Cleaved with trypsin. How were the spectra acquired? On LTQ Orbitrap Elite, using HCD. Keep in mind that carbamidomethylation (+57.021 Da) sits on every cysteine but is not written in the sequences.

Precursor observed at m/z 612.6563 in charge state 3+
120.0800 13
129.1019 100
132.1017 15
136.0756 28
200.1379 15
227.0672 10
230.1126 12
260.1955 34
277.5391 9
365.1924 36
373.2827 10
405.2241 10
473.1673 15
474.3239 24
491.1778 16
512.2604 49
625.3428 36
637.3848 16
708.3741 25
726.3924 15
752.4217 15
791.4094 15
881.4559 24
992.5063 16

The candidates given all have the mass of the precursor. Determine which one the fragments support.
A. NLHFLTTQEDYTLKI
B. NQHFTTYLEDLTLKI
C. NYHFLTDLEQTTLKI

NLHFLTTQEDYTLKI, listed as A.

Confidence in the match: 99%
Matched peaks: 120.0800: F immonium, 132.1017: y_1, 136.0756: Y immonium, 200.1379: a_2, 230.1126: TQ internal, 260.1955: y_2, 365.1924: b_3, 373.2827: y_3, 405.2241: b_7-H2O^2, 474.3239: y_4, 512.2604: b_4, 625.3428: b_5, 637.3848: y_5, 708.3741: b_6-H2O, 726.3924: b_6, 752.4217: y_6, 881.4559: y_7, 992.5063: y_8-NH3